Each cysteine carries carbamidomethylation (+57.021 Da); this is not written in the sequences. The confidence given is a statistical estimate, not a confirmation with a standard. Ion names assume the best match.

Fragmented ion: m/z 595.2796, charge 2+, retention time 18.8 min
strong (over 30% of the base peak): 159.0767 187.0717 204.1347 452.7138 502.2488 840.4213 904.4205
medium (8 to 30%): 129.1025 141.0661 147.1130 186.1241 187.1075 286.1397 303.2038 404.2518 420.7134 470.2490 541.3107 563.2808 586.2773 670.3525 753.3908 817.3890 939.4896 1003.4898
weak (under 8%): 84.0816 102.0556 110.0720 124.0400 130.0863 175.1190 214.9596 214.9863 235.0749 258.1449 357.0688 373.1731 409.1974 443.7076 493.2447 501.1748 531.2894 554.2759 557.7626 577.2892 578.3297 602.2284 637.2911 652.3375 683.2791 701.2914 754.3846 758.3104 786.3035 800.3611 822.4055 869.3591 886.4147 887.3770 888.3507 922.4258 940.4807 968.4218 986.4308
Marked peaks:
b2: 187.0717
y2: 204.1347
y8: 904.4205
a2: 159.0767
y8^2: 452.7138
y9^2: 502.2488
y8-CH4SO: 840.4213
parent-CH4SO^2: 563.2808
y1-H2O: 129.1025
y1: 147.1130
b3: 286.1397
y4: 404.2518
y6: 670.3525
y3: 303.2038
y9-CH4SO^2: 470.2490
y5: 541.3107
y9: 1003.4898
y2-NH3: 187.1075
y7: 817.3890
y8-CH4SO^2: 420.7134
parent-H2O^2: 586.2773
y2-H2O: 186.1241
y7-CH4SO: 753.3908
y9-CH4SO: 939.4896
y9-H2O^2: 493.2447
imm. K-NH3: 84.0816
a3: 258.1449
y1-NH3: 130.0863
b9: 986.4308
y8-H2O: 886.4147
b9-H2O: 968.4218
b4: 373.1731
y8-H2O^2: 443.7076
imm. H: 110.0720
a7: 758.3104
imm. E: 102.0556
y10-H2O^2: 557.7626
y7-NH3: 800.3611
y7^2: 409.1974
b7: 786.3035
y6-H2O: 652.3375
internal-SM[Oxidation]EH: 501.1748
b9-CH4SO: 922.4258
internal-SM[Oxidation]: 235.0749
Call: GEVSM[Oxidation]EHTVGK (secure, 99%)
Molecular formula: C48H80N14O19S; Theoretical neutral mass: 1188.5445 Da; Precursor mass error: +0.1 ppm; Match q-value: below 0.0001; Protein: Voltage dependent anion channel (VDAC, D8LG27); Organism: Ectocarpus siliculosus; Neutral mass: 1188.545 Da; Order taken from the database: G1-E2

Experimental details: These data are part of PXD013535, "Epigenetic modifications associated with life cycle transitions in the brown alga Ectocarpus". Taxonomy: Ectocarpus siliculosus. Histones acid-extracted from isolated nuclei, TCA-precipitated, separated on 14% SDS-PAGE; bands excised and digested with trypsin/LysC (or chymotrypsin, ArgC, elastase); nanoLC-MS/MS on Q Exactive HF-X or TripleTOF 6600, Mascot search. Digestion of the proteins employed trypsin. The spectra come from Q Exactive HF-X, and fragmentation was by HCD.